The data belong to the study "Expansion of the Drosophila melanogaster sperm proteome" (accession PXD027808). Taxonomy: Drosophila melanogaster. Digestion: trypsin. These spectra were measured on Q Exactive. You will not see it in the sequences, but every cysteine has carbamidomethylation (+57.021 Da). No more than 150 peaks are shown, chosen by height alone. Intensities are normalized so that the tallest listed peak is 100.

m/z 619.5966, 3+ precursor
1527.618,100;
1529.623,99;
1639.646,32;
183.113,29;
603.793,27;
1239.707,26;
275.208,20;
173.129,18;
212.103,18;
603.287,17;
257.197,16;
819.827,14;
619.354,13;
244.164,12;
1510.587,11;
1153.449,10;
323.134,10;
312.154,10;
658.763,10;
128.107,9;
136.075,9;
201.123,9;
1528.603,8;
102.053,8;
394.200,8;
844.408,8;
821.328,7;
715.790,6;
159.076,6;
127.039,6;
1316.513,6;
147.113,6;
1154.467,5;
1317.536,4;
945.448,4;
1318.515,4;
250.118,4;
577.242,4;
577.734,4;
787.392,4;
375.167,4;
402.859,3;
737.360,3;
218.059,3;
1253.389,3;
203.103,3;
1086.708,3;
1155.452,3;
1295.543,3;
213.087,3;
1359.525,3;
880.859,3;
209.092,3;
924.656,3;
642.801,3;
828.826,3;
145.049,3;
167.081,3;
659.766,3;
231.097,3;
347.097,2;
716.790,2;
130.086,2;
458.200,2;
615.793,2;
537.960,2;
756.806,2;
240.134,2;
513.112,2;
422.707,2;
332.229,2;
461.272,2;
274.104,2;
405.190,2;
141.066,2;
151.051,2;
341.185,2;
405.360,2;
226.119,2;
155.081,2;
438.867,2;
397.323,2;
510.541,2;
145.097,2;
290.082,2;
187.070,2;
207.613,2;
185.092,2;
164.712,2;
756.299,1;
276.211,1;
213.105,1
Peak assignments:
147.113 y1 +K
275.208 y2 +K
461.272 y4 +AD
1153.449 y10
577.242 y10^2
1316.513 y11 +Y
658.763 y11^2
715.790 y12^2 +N
1527.618 y13 +P
828.826 y14^2 +E
201.123 b2 +VT
130.086 y1-NH3
257.197 y2-H2O
1510.587 y13-NH3
1639.646 y14-NH3
819.827 y14-H2O^2
183.113 b2-H2O
312.154 b3-H2O
173.129 a2
159.076 internal EG-CO
187.070 internal EG
203.103 internal TE-CO
212.103 internal PN
213.087 internal TE-H2O
218.059 internal GC
231.097 internal TE
290.082 internal CE
375.167 internal PNY
136.075 Y immonium
213.105 internal PN 13C
276.211 y2 13C
Candidates, best first:
  VTEPNYGCEGCEADKK (99%)
Elemental formula: C75H117N21O30S2
Theoretical neutral mass: 1855.7717 Da
Error: -2.0 ppm
Explained intensity: 48%
Backbone bonds with an ion: 8 of 15
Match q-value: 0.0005
Neutral mass: 1855.768 Da
Residues the ladder does not order: V1-T2, G7-E12, A13-D14